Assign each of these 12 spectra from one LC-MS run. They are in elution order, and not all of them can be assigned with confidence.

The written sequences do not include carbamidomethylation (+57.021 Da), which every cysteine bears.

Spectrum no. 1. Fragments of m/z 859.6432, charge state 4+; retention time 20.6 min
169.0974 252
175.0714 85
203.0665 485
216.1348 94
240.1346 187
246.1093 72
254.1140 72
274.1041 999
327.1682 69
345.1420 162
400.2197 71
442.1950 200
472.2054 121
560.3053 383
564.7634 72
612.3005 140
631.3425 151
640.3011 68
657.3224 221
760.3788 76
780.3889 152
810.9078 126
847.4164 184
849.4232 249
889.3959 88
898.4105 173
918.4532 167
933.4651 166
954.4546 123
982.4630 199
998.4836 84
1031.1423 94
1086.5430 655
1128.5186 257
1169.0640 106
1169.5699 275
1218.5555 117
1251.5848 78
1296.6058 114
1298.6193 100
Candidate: SDAAPAASDSKPSSAEPAPSSKET[+79.9663]PAASEAPSSAAK (likely, 65%) / SDAAPAASDSKPSSAEPAPSS[+79.9663]KETPAASEAPSSAAK (unlikely, 15%) / SDAAPAASDSKPSSAEPAPS[+79.9663]SKETPAASEAPSSAAK (unlikely, 10%)
The doubt is over which residue is modified.
Assignments (best match):
169.0974 252 [int AP]
175.0714 85 [a2]
203.0665 485 [b2]
216.1348 94 [int SK]
240.1346 187 [int AAP]
246.1093 72 [a3]
254.1140 72 [n/a]
274.1041 999 [b3]
327.1682 69 [int PAAS]
345.1420 162 [b4]
400.2197 71 [int SKPS]
442.1950 200 [b5]
472.2054 121 [int PSSAE]
560.3053 383 [y6]
564.7634 72 [n/a]
612.3005 140 [n/a]
631.3425 151 [y7]
640.3011 68 [n/a]
657.3224 221 [n/a]
760.3788 76 [y8]
780.3889 152 [n/a]
810.9078 126 [n/a]
847.4164 184 [y9]
849.4232 249 [y18-H3PO4++]
889.3959 88 [n/a]
898.4105 173 [y18++]
918.4532 167 [y10]
933.4651 166 [y20-H3PO4++]
954.4546 123 [n/a]
982.4630 199 [y20++]
998.4836 84 [n/a]
1031.1423 94 [y32+++]
1086.5430 655 [y12]
1128.5186 257 [n/a]
1169.0640 106 [y25-H3PO4++]
1169.5699 275 [y25-H3PO4++ isotope]
1218.5555 117 [n/a]
1251.5848 78 [n/a]
1296.6058 114 [n/a]
1298.6193 100 [y14-H3PO4]

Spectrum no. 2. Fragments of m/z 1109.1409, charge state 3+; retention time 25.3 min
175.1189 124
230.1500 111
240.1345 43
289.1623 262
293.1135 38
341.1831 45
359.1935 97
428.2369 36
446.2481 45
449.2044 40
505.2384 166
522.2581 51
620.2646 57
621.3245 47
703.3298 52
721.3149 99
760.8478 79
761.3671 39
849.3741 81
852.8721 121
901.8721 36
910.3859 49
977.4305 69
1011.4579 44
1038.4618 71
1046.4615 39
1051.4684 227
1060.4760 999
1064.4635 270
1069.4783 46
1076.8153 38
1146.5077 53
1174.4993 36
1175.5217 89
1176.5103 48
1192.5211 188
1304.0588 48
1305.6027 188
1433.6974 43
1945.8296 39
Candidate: TKEYVSNDATQS[+79.9663]DDEEKLQSQQTDTDGGR (possible, 45%) / TKEYVS[+79.9663]NDATQSDDEEKLQSQQTDTDGGR (unlikely, 30%) / TKEYVSNDAT[+79.9663]QSDDEEKLQSQQTDTDGGR (unlikely, 20%)
The doubt is over which residue is modified.
Assignments (best match):
175.1189 124 [y1]
230.1500 111 [b2]
240.1345 43 [n/a]
289.1623 262 [y3]
293.1135 38 [int EY]
341.1831 45 [b3-H2O]
359.1935 97 [b3]
428.2369 36 [n/a]
446.2481 45 [n/a]
449.2044 40 [n/a]
505.2384 166 [y5]
522.2581 51 [b4]
620.2646 57 [y6]
621.3245 47 [b5]
703.3298 52 [n/a]
721.3149 99 [y7]
760.8478 79 [n/a]
761.3671 39 [n/a]
849.3741 81 [y8]
852.8721 121 [n/a]
901.8721 36 [n/a]
910.3859 49 [n/a]
977.4305 69 [y9]
1011.4579 44 [n/a]
1038.4618 71 [n/a]
1046.4615 39 [y10-H2O]
1051.4684 227 [n/a]
1060.4760 999 [n/a]
1064.4635 270 [y10]
1069.4783 46 [n/a]
1076.8153 38 [n/a]
1146.5077 53 [n/a]
1174.4993 36 [y11-H2O]
1175.5217 89 [n/a]
1176.5103 48 [n/a]
1192.5211 188 [y11]
1304.0588 48 [y24-H3PO4++]
1305.6027 188 [y12]
1433.6974 43 [y13]
1945.8296 39 [n/a]

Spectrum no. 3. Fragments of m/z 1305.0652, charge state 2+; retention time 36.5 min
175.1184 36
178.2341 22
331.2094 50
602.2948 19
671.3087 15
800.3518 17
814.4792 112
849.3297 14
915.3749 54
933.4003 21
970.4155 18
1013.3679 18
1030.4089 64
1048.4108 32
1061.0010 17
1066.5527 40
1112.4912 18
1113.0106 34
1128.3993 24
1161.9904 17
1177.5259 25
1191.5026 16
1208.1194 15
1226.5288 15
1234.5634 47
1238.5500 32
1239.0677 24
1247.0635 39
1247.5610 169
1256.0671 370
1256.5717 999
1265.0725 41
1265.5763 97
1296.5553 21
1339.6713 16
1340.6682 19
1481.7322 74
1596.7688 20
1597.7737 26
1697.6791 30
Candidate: TGESARS[+79.9663]EDDAASGEHDIQIEGVR (likely, 75%) / TGES[+79.9663]ARSEDDAASGEHDIQIEGVR (unlikely, 5%) / T[+79.9663]GESARSEDDAASGEHDIQIEGVR (unlikely, 5%)
The doubt is over which residue is modified.
Assignments (best match):
175.1184 36 [y1]
178.2341 22 [n/a]
331.2094 50 [y3]
602.2948 19 [b6]
671.3087 15 [b7-H3PO4]
800.3518 17 [b8-H3PO4]
814.4792 112 [y7]
849.3297 14 [b17-H3PO4++]
915.3749 54 [b9-H3PO4]
933.4003 21 [n/a]
970.4155 18 [n/a]
1013.3679 18 [b9]
1030.4089 64 [b10-H3PO4]
1048.4108 32 [n/a]
1061.0010 17 [n/a]
1066.5527 40 [y9]
1112.4912 18 [n/a]
1113.0106 34 [n/a]
1128.3993 24 [b10]
1161.9904 17 [n/a]
1177.5259 25 [n/a]
1191.5026 16 [n/a]
1208.1194 15 [n/a]
1226.5288 15 [n/a]
1234.5634 47 [n/a]
1238.5500 32 [n/a]
1239.0677 24 [n/a]
1247.0635 39 [n/a]
1247.5610 169 [n/a]
1256.0671 370 [parent-H3PO4++]
1256.5717 999 [parent-H3PO4++ isotope]
1265.0725 41 [n/a]
1265.5763 97 [n/a]
1296.5553 21 [parent-NH3++]
1339.6713 16 [y12]
1340.6682 19 [y12 isotope]
1481.7322 74 [y14]
1596.7688 20 [y15]
1597.7737 26 [y15 isotope]
1697.6791 30 [b17-H3PO4]

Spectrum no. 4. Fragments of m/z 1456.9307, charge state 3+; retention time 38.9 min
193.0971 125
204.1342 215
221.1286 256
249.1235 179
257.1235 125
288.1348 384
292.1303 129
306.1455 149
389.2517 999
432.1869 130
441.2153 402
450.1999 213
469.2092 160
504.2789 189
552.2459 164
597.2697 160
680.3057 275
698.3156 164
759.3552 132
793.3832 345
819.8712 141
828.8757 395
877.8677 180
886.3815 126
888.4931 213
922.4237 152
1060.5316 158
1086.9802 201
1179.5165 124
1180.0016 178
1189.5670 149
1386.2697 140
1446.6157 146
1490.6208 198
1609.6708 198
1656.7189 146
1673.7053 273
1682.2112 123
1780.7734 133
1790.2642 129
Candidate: FTGYQTIQQQSSSETEGEGGNTADAS[+79.9663]S[+79.9663]EEEGDRVEDGKGK (possible, 45%) / something else (possible, 55%)
Assignments:
193.0971 125 [n/a]
204.1342 215 [y2]
221.1286 256 [a2]
249.1235 179 [b2]
257.1235 125 [int QQ]
288.1348 384 [b3-H2O]
292.1303 129 [int YQ]
306.1455 149 [b3]
389.2517 999 [y4]
432.1869 130 [n/a]
441.2153 402 [a4]
450.1999 213 [int TGYQ]
469.2092 160 [b4]
504.2789 189 [y5]
552.2459 164 [n/a]
597.2697 160 [b5]
680.3057 275 [b6-H2O]
698.3156 164 [b6]
759.3552 132 [n/a]
793.3832 345 [b7-H2O]
819.8712 141 [n/a]
828.8757 395 [n/a]
877.8677 180 [y16-H3PO4++]
886.3815 126 [n/a]
888.4931 213 [y8]
922.4237 152 [b8-NH3]
1060.5316 158 [y10]
1086.9802 201 [n/a]
1179.5165 124 [n/a]
1180.0016 178 [n/a]
1189.5670 149 [n/a]
1386.2697 140 [n/a]
1446.6157 146 [n/a]
1490.6208 198 [n/a]
1609.6708 198 [n/a]
1656.7189 146 [n/a]
1673.7053 273 [n/a]
1682.2112 123 [n/a]
1780.7734 133 [n/a]
1790.2642 129 [n/a]

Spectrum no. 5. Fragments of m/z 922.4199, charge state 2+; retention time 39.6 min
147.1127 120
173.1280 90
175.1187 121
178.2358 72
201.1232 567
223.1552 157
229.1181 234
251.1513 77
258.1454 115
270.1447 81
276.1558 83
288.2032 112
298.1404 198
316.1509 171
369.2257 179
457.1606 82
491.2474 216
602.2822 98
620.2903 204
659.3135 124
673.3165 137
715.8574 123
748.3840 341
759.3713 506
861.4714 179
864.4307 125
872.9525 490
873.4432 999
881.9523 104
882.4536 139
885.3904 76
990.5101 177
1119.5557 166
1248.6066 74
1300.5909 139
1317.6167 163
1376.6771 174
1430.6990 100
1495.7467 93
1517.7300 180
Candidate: DISIS[+79.9663]EEEIKESQEK (confident, 99%)
Modifications: phosphorylation on S5
Assignments:
147.1127 120 [y1]
173.1280 90 [n/a]
175.1187 121 [n/a]
178.2358 72 [n/a]
201.1232 567 [a2]
223.1552 157 [n/a]
229.1181 234 [b2]
251.1513 77 [n/a]
258.1454 115 [y2-H2O]
270.1447 81 [n/a]
276.1558 83 [y2]
288.2032 112 [n/a]
298.1404 198 [b3-H2O]
316.1509 171 [b3]
369.2257 179 [n/a]
457.1606 82 [n/a]
491.2474 216 [y4]
602.2822 98 [y5-H2O]
620.2903 204 [y5]
659.3135 124 [y11-H3PO4++]
673.3165 137 [n/a]
715.8574 123 [y12-H3PO4++]
748.3840 341 [y6]
759.3713 506 [y13-H3PO4++]
861.4714 179 [y7]
864.4307 125 [n/a]
872.9525 490 [n/a]
873.4432 999 [n/a]
881.9523 104 [n/a]
882.4536 139 [n/a]
885.3904 76 [b8-H3PO4]
990.5101 177 [y8]
1119.5557 166 [y9]
1248.6066 74 [y10]
1300.5909 139 [n/a]
1317.6167 163 [y11-H3PO4]
1376.6771 174 [n/a]
1430.6990 100 [y12-H3PO4]
1495.7467 93 [n/a]
1517.7300 180 [y13-H3PO4]

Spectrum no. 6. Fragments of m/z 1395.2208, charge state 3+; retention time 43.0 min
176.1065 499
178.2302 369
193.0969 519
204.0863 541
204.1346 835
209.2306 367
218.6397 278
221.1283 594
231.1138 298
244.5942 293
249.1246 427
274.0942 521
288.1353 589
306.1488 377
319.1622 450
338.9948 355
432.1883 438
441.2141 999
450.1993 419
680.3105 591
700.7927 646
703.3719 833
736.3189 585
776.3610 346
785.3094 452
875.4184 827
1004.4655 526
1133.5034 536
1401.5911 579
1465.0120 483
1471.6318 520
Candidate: no reliable match

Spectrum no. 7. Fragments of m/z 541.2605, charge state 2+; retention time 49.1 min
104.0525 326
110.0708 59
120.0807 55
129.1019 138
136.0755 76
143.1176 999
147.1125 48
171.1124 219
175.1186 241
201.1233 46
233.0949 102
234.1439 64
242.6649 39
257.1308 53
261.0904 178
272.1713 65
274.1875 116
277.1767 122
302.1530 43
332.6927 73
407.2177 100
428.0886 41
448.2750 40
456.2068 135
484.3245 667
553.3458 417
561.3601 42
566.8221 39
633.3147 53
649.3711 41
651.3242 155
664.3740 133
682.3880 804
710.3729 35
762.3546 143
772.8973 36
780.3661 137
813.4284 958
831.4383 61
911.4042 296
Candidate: GIMES[+79.9663]PIVR (confident, 99%)
Modifications: phosphorylation on S5
Assignments:
104.0525 326 [imm M]
110.0708 59 [n/a]
120.0807 55 [n/a]
129.1019 138 [n/a]
136.0755 76 [n/a]
143.1176 999 [a2]
147.1125 48 [n/a]
171.1124 219 [b2]
175.1186 241 [y1]
201.1233 46 [n/a]
233.0949 102 [int ME-CO]
234.1439 64 [n/a]
242.6649 39 [y4++]
257.1308 53 [n/a]
261.0904 178 [int ME]
272.1713 65 [n/a]
274.1875 116 [y2]
277.1767 122 [y5-H3PO4++]
302.1530 43 [b3]
332.6927 73 [n/a]
407.2177 100 [y7-H3PO4++]
428.0886 41 [int MES[+79.9663]]
448.2750 40 [n/a]
456.2068 135 [y7++]
484.3245 667 [y4]
553.3458 417 [y5-H3PO4]
561.3601 42 [n/a]
566.8221 39 [n/a]
633.3147 53 [y5-H2O]
649.3711 41 [n/a]
651.3242 155 [y5]
664.3740 133 [n/a]
682.3880 804 [y6-H3PO4]
710.3729 35 [n/a]
762.3546 143 [y6-H2O]
772.8973 36 [n/a]
780.3661 137 [y6]
813.4284 958 [y7-H3PO4]
831.4383 61 [n/a]
911.4042 296 [y7]

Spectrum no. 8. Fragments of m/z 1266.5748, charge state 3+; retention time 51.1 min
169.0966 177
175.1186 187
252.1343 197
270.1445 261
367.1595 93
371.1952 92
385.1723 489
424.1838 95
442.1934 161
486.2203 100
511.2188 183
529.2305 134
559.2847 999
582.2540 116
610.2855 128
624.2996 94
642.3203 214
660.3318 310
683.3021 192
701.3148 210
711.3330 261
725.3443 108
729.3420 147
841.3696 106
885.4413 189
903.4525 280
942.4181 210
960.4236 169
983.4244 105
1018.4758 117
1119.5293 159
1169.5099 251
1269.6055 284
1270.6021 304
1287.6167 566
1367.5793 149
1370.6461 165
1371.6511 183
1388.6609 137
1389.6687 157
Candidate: SATPATDGSATPATDGSVT[+79.9663]PATDGSITPATDGSVTPATDR (possible, 45%) / SATPATDGSATPATDGS[+79.9663]VTPATDGSITPATDGSVTPATDR (unlikely, 15%) / SATPATDGSATPATDGSVTPATDGS[+79.9663]ITPATDGSVTPATDR (unlikely, 10%) / SATPATDGSATPAT[+79.9663]DGSVTPATDGSITPATDGSVTPATDR (unlikely, 10%) / something else (unlikely, 20%)
The doubt is over which residue is modified.
Assignments (best match):
169.0966 177 [int PA]
175.1186 187 [y1]
252.1343 197 [int ATP-H2O]
270.1445 261 [int ATP]
367.1595 93 [n/a]
371.1952 92 [y7-H2O++]
385.1723 489 [int PATD]
424.1838 95 [n/a]
442.1934 161 [int PATDG]
486.2203 100 [n/a]
511.2188 183 [n/a]
529.2305 134 [n/a]
559.2847 999 [y5]
582.2540 116 [n/a]
610.2855 128 [n/a]
624.2996 94 [n/a]
642.3203 214 [y6-H2O]
660.3318 310 [y6]
683.3021 192 [b8-H2O]
701.3148 210 [b8]
711.3330 261 [n/a]
725.3443 108 [n/a]
729.3420 147 [n/a]
841.3696 106 [b10-H2O]
885.4413 189 [y9-H2O]
903.4525 280 [y9]
942.4181 210 [b11-H2O]
960.4236 169 [b11]
983.4244 105 [n/a]
1018.4758 117 [y10]
1119.5293 159 [y11]
1169.5099 251 [n/a]
1269.6055 284 [y13-H2O]
1270.6021 304 [y13-NH3]
1287.6167 566 [y13]
1367.5793 149 [n/a]
1370.6461 165 [y14-H2O]
1371.6511 183 [y14-NH3]
1388.6609 137 [y14]
1389.6687 157 [y14 isotope]

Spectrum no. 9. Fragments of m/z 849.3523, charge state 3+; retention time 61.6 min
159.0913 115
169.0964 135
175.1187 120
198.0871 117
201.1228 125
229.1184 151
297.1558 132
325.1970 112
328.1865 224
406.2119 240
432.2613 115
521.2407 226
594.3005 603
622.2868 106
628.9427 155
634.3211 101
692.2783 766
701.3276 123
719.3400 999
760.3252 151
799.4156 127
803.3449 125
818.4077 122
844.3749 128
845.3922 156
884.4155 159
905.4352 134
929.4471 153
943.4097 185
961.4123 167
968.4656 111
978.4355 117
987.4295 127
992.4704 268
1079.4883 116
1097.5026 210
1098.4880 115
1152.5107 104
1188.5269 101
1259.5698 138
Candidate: KVAELEEEQS[+79.9663]QGS[+79.9663]SSYSDWVK (possible, 45%) / KVAELEEEQS[+79.9663]QGSS[+79.9663]SYSDWVK (unlikely, 35%) / something else (unlikely, 20%)
The doubt is over which residue is modified.
Assignments (best match):
159.0913 115 [imm W]
169.0964 135 [n/a]
175.1187 120 [n/a]
198.0871 117 [n/a]
201.1228 125 [n/a]
229.1184 151 [n/a]
297.1558 132 [n/a]
325.1970 112 [n/a]
328.1865 224 [n/a]
406.2119 240 [n/a]
432.2613 115 [y3]
521.2407 226 [n/a]
594.3005 603 [n/a]
622.2868 106 [n/a]
628.9427 155 [n/a]
634.3211 101 [y5]
692.2783 766 [n/a]
701.3276 123 [n/a]
719.3400 999 [n/a]
760.3252 151 [n/a]
799.4156 127 [b7]
803.3449 125 [n/a]
818.4077 122 [n/a]
844.3749 128 [n/a]
845.3922 156 [n/a]
884.4155 159 [y7]
905.4352 134 [n/a]
929.4471 153 [n/a]
943.4097 185 [n/a]
961.4123 167 [n/a]
968.4656 111 [n/a]
978.4355 117 [n/a]
987.4295 127 [n/a]
992.4704 268 [n/a]
1079.4883 116 [n/a]
1097.5026 210 [y10-H3PO4]
1098.4880 115 [n/a]
1152.5107 104 [n/a]
1188.5269 101 [n/a]
1259.5698 138 [n/a]

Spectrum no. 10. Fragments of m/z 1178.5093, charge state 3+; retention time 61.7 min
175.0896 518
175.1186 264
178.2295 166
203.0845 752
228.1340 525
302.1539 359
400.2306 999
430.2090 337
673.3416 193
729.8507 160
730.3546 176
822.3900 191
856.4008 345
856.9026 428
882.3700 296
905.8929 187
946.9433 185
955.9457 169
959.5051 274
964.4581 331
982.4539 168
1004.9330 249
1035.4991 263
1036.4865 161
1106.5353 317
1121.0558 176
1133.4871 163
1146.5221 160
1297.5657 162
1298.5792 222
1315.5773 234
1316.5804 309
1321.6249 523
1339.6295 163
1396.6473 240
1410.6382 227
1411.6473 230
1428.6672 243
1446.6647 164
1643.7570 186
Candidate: AMVQVSDQTMHSIPTS[+79.9663]PSHGSAAAYQGFS[+79.9663]PQR (likely, 65%) / AMVQVSDQTMHSIPT[+79.9663]SPSHGSAAAYQGFS[+79.9663]PQR (unlikely, 10%) / AMVQVSDQTMHSIPTSPS[+79.9663]HGSAAAYQGFS[+79.9663]PQR (unlikely, 10%)
The doubt is over which residue is modified.
Assignments (best match):
175.0896 518 [a2]
175.1186 264 [y1]
178.2295 166 [n/a]
203.0845 752 [b2]
228.1340 525 [int VQ]
302.1539 359 [b3]
400.2306 999 [y3]
430.2090 337 [b4]
673.3416 193 [y6-H3PO4]
729.8507 160 [y14-H3PO4++]
730.3546 176 [y14-H3PO4++ isotope]
822.3900 191 [n/a]
856.4008 345 [n/a]
856.9026 428 [n/a]
882.3700 296 [n/a]
905.8929 187 [n/a]
946.9433 185 [n/a]
955.9457 169 [n/a]
959.5051 274 [n/a]
964.4581 331 [y8-H3PO4]
982.4539 168 [n/a]
1004.9330 249 [n/a]
1035.4991 263 [y9-H3PO4]
1036.4865 161 [n/a]
1106.5353 317 [y10-H3PO4]
1121.0558 176 [n/a]
1133.4871 163 [y9]
1146.5221 160 [n/a]
1297.5657 162 [b12-H2O]
1298.5792 222 [b12-H2O isotope]
1315.5773 234 [b12]
1316.5804 309 [b12 isotope]
1321.6249 523 [y13-H3PO4]
1339.6295 163 [n/a]
1396.6473 240 [n/a]
1410.6382 227 [b13-H2O]
1411.6473 230 [b13-NH3]
1428.6672 243 [b13]
1446.6647 164 [n/a]
1643.7570 186 [n/a]

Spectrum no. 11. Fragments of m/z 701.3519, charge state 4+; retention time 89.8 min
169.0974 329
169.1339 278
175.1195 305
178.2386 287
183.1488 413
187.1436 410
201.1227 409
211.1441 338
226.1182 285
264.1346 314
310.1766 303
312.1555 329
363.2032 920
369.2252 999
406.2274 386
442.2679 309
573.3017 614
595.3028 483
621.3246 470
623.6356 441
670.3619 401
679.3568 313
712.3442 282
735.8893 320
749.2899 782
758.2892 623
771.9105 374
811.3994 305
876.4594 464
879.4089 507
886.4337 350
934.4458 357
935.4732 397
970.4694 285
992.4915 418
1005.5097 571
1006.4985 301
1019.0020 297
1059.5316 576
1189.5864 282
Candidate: TLQVMPPPAPGPLLASWHGGTGTS[+79.9663]PPR (possible, 40%) / TLQVMPPPAPGPLLASWHGGT[+79.9663]GTSPPR (unlikely, 25%) / TLQVMPPPAPGPLLAS[+79.9663]WHGGTGTSPPR (unlikely, 20%) / TLQVMPPPAPGPLLASWHGGTGT[+79.9663]SPPR (unlikely, 10%)
The doubt is over which residue is modified.
Assignments (best match):
169.0974 329 [n/a]
169.1339 278 [n/a]
175.1195 305 [y1]
178.2386 287 [n/a]
183.1488 413 [n/a]
187.1436 410 [a2]
201.1227 409 [n/a]
211.1441 338 [n/a]
226.1182 285 [int APG]
264.1346 314 [n/a]
310.1766 303 [n/a]
312.1555 329 [n/a]
363.2032 920 [int PPPA]
369.2252 999 [y3]
406.2274 386 [n/a]
442.2679 309 [b4]
573.3017 614 [b5]
595.3028 483 [n/a]
621.3246 470 [n/a]
623.6356 441 [n/a]
670.3619 401 [b6]
679.3568 313 [n/a]
712.3442 282 [n/a]
735.8893 320 [n/a]
749.2899 782 [n/a]
758.2892 623 [n/a]
771.9105 374 [n/a]
811.3994 305 [y9-H3PO4]
876.4594 464 [n/a]
879.4089 507 [n/a]
886.4337 350 [n/a]
934.4458 357 [y18++]
935.4732 397 [n/a]
970.4694 285 [n/a]
992.4915 418 [n/a]
1005.5097 571 [n/a]
1006.4985 301 [n/a]
1019.0020 297 [n/a]
1059.5316 576 [n/a]
1189.5864 282 [n/a]

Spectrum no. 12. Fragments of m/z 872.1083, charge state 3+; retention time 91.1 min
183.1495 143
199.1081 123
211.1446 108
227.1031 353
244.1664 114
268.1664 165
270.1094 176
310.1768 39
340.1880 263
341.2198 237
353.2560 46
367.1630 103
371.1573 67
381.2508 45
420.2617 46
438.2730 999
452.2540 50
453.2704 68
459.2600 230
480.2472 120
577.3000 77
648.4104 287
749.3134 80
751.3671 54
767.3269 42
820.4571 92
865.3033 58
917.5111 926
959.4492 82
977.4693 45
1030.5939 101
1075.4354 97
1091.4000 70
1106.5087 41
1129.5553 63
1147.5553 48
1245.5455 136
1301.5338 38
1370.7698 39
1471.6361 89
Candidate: GIPLPTGDTS[+79.9663]PEPELLPGDPLPPPK (likely, 70%) / GIPLPTGDT[+79.9663]SPEPELLPGDPLPPPK (unlikely, 10%) / GIPLPT[+79.9663]GDTSPEPELLPGDPLPPPK (unlikely, 5%)
The doubt is over which residue is modified.
Assignments (best match):
183.1495 143 [int IP-CO]
199.1081 123 [int PT]
211.1446 108 [int IP]
227.1031 353 [int PE]
244.1664 114 [y2]
268.1664 165 [b3]
270.1094 176 [int PGD]
310.1768 39 [n/a]
340.1880 263 [int PEL]
341.2198 237 [y3]
353.2560 46 [a4]
367.1630 103 [int PGDP]
371.1573 67 [int PTGD]
381.2508 45 [b4]
420.2617 46 [y4-H2O]
438.2730 999 [y4]
452.2540 50 [n/a]
453.2704 68 [int PELL]
459.2600 230 [y9++]
480.2472 120 [int PGDPL]
577.3000 77 [int PGDPLP]
648.4104 287 [y6]
749.3134 80 [n/a]
751.3671 54 [n/a]
767.3269 42 [n/a]
820.4571 92 [y8]
865.3033 58 [n/a]
917.5111 926 [y9]
959.4492 82 [n/a]
977.4693 45 [n/a]
1030.5939 101 [y10]
1075.4354 97 [n/a]
1091.4000 70 [n/a]
1106.5087 41 [n/a]
1129.5553 63 [n/a]
1147.5553 48 [n/a]
1245.5455 136 [b12]
1301.5338 38 [n/a]
1370.7698 39 [n/a]
1471.6361 89 [b14]

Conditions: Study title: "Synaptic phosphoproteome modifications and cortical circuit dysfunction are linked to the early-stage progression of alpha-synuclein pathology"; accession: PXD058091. The specimen is from Mus musculus. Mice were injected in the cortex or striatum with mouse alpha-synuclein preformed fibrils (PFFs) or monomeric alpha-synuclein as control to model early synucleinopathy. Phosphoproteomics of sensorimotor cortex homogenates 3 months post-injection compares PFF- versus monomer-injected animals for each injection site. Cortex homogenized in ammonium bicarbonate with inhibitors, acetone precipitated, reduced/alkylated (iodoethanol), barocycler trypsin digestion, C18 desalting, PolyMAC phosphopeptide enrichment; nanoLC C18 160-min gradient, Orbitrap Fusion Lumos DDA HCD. The sample: strain: C57; material: sensorimotor cortex homogenate; treatment: monomeric alpha-synuclein (control); time: 3 months post-injection; extract: phosphopeptide enrichment (PolyMAC). Proteins were cut into peptides with trypsin. Spectra were recorded on Orbitrap Fusion Lumos using HCD fragmentation.